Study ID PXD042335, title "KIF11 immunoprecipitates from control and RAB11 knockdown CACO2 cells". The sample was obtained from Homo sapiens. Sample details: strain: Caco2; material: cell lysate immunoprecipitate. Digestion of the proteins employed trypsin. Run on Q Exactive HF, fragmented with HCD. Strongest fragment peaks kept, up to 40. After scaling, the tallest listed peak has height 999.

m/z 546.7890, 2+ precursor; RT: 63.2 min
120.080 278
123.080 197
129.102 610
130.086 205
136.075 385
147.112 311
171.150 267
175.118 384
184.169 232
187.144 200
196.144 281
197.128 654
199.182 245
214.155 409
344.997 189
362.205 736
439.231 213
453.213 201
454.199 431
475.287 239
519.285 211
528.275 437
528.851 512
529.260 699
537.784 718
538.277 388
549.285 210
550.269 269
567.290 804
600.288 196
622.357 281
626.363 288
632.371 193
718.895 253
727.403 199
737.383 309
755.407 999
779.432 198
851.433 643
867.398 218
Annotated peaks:
* 147.112 = y1 +K
* 362.205 = y3 +SQ
* 475.287 = y4 +I
* 622.357 = y5 +F
* 737.383 = y6 +D
* 851.433 = y7 +N
* 129.102 = y1-H2O
* 130.086 = y1-NH3
* 453.213 = b4-H2O
* 454.199 = b4-NH3
* 600.288 = b5-H2O
* 214.155 = a2
* 537.784 = prec-H2O++
* 538.277 = prec-NH3++
* 120.080 = Imm-F
Putative peptide: QINDFISQK
Certainty: 99%
Formula: C48H77N13O16 | Mass error: +2.1 ppm | Cleavages seen: 6 of 8 | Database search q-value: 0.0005 | Protein: Serpin A12 (SERPINA12, Q8IW75) | Organism: Homo sapiens | Neutral mass: 1091.563 Da